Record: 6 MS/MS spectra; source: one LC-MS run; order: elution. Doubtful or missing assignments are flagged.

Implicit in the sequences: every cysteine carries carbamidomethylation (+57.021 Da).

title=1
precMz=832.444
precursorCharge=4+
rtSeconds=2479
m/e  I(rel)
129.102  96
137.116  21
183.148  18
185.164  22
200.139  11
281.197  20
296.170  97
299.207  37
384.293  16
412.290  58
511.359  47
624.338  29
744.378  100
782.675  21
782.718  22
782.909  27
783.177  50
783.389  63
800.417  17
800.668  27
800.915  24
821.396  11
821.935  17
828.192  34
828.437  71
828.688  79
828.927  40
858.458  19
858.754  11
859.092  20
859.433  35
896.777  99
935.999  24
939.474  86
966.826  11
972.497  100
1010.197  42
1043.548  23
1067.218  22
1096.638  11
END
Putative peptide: KAVIVKNIDDGTSDRPYSHALVAGIDRYPR (confidence 0.90)
Modifications: none | Calculated monoisotopic mass: 3325.7531 Da | Bond coverage: 10 of 29 | Source protein: Large ribosomal subunit protein eL27 (RPL27, P61353) | Protein positions: 22-51
Peak assignments: y4(2+) 296.170; y16(2+) 935.999; y16(3+) 624.338; y20(3+) 744.378; y21(3+) +D 782.718; y23(3+) +ID 858.754; y24(3+) +N 896.777; y25(3+) +K 939.474; y26(3+) +V 972.497; y27(3+) +I 1010.197; b2 +KA 200.139; b3 +V 299.207; b4 +I 412.290; b5 +V 511.359; b10 1096.638; y7-18 858.458; y7-17 859.433; y14-18(2+) 800.417; y14-17(2+) 800.915; b3-18 281.197; a4 384.293; p-17(4+) 828.192; p-17(4+) 13C 828.437; p-17(4+) 13C2 828.688; y23(3+) 13C 859.092

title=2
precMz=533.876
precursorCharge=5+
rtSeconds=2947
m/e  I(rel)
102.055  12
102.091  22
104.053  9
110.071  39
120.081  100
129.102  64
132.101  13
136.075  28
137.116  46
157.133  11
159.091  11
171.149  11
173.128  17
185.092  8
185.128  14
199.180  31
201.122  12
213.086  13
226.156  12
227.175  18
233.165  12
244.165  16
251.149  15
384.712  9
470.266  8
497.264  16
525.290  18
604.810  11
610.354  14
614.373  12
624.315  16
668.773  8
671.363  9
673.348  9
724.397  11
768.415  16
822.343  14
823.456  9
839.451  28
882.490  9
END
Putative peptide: GPKVDINAPDVDVHGPDWHLKMPK (confidence 0.90)
Modifications: none | Calculated monoisotopic mass: 2664.3482 Da | Bond coverage: 8 of 23 | Source protein: Neuroblast differentiation-associated protein AHNAK (AHNAK, Q09666) | Protein positions: 3581-3604
Peak assignments: y2 +PK 244.165; y7(2+) 470.266; y10(2+) +GPD 604.810; y11(2+) +H 673.348; y16(3+) 624.315; b5 497.264; b6 +I 610.354; b7 +N 724.397; y1-18 129.102; y2-18 226.156; imm(M) 104.053; imm(H) 110.071; imm(W) 159.091

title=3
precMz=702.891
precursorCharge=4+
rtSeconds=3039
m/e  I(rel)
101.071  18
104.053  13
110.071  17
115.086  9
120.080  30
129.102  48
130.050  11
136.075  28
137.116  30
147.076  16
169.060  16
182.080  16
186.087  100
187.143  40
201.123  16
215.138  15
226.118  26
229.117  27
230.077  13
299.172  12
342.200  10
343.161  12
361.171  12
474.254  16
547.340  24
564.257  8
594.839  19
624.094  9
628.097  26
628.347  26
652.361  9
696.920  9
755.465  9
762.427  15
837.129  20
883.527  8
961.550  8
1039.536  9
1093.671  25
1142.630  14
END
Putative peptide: ANLPQSFQVDTSKAGVAPLQVKVQGPK isolated at M+1 (confidence 0.90)
Modifications: none | Calculated monoisotopic mass: 2806.5341 Da | Bond coverage: 7 of 26 | Source protein: Filamin-A (FLNA, P21333) | Protein positions: 1465-1491
Peak assignments: y7 755.465; y8 +Q 883.527; y10 +PL 1093.671; y10(2+) 547.340; y19(2+) 961.550; y22(2+) +SFQ 1142.630; y24(3+) +PQ 837.129; y24(4+) 628.097; b2 +AN 186.087; b3 +L 299.172; y1-18 129.102; b2-17 169.060; internal-QVD 343.161; imm(Q) 101.071; imm(F) 120.080; y24(4+) 13C 628.347

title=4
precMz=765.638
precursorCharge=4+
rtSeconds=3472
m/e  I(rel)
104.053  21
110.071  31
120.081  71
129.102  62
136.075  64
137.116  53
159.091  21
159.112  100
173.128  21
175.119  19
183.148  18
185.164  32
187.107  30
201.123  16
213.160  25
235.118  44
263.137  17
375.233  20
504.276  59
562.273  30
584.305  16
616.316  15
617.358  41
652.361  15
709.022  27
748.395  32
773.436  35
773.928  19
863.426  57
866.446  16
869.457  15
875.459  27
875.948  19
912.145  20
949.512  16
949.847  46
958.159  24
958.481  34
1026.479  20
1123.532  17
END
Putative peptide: SVPHLQKVFDRYKSYSPYDMLESIR isolated at M+1 (confidence 0.65) / SVPHLQ[Deamidated]KVFDRYKSYSPYDMLESIR (confidence 0.25)
Peak assignments, taking the likeliest candidate: y1 +R 175.119; y3 +SI 375.233; y4 +E 504.276; y5 +L 617.358; y6 +M 748.395; y7 +D 863.426; y8 +Y 1026.479; y9 +P 1123.532; y9(2+) 562.273; y23(3+) 958.159; b2 +SV 187.107; b7-17 773.436; a2 159.112; internal-SI-28 173.128; internal-SI 201.123; internal-PH 235.118; imm(M) 104.053; imm(H) 110.071; imm(F) 120.081; imm(Y) 136.075

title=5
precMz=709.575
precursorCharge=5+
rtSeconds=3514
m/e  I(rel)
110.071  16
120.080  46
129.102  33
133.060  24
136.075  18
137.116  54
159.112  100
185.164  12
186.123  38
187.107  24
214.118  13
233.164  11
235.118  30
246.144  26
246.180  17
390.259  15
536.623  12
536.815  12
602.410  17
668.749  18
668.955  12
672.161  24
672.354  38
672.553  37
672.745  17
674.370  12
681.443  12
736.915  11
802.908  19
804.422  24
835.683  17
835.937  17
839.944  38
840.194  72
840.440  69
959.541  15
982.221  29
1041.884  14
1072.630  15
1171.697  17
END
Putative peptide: SVPHLQKVFDRYKSYSPYDMLESIRKEVK isolated at M+1 (confidence 0.60) / anything else (confidence 0.40)
Peak assignments: y2 +VK 246.180; y11(2+) 674.370; y13(2+) +PY 804.422; y13(3+) 536.623; b2 +SV 187.107; y1-18 129.102; a2 159.112; imm(H) 110.071; imm(F) 120.080; imm(Y) 136.075

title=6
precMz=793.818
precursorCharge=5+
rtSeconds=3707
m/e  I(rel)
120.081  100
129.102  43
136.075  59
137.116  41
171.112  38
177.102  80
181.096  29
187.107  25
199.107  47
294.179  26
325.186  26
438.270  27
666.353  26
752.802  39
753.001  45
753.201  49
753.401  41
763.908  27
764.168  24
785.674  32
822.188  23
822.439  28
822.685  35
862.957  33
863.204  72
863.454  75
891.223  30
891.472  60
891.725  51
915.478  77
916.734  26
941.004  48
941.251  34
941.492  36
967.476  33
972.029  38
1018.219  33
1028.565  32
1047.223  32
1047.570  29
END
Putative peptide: GFPTIYFSPANKKLNPKKYEGGRELSDFISYLQR isolated at M+1 (confidence 0.25) / GFPTIYFSPAN[Deamidated]KKLNPKKYEGGRELSDFISYLQR (confidence 0.15) / GFPTIYFSPANKKLN[Deamidated]PKKYEGGRELSDFISYLQR (confidence 0.15) / anything else (confidence 0.45)
Peak assignments, taking the likeliest candidate: y5 666.353; y12(2+) 763.908; y32(5+) 752.802; a2 177.102; imm(F) 120.081; imm(Y) 136.075; y32(5+) 13C 753.001; y32(5+) 13C2 753.201; y32(5+) 13C3 753.401

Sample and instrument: This one is from Homo sapiens. Digest: trypsin. Peptides were fragmented with HCD.